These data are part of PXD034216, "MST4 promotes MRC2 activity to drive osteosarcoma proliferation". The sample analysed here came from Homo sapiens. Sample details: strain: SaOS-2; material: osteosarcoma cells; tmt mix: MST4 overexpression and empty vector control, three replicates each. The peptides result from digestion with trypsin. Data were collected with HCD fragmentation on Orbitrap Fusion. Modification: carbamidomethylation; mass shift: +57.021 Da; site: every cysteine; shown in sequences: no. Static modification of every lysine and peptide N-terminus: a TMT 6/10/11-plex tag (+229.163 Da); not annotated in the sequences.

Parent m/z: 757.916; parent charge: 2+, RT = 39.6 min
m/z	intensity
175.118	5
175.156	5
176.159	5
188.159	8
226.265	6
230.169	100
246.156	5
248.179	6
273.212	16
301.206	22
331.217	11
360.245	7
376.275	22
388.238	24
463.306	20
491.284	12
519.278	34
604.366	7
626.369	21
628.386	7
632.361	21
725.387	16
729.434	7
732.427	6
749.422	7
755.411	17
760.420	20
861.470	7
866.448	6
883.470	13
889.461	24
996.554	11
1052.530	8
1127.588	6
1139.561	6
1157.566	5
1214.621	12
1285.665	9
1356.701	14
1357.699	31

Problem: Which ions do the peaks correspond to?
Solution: intact tag (230.169), a1 (273.212), b1 (301.206), a2 (360.245), y1 (376.275), b2 (388.238), y2 (463.306), a3 (491.284), b3 (519.278), a4 (604.366), y3 (626.369), b4 (632.361), a5 (732.427), y4 (755.411), b5 (760.420), a6 (861.470), y5-NH3 (866.448), y5 (883.470), b6 (889.461), y6 (996.554), b7 (1052.530), y7 (1127.588), b8 (1139.561), y8 (1214.621)

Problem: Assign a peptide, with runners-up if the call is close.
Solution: ASMLQEYSK
Match probability: 99%

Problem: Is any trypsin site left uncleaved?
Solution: None.

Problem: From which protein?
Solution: Zinc finger protein 281 (ZNF281, Q9Y2X9), residues 662 to 670.

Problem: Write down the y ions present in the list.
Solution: y1, y2, y3, y4, y5, y6, y7 and y8.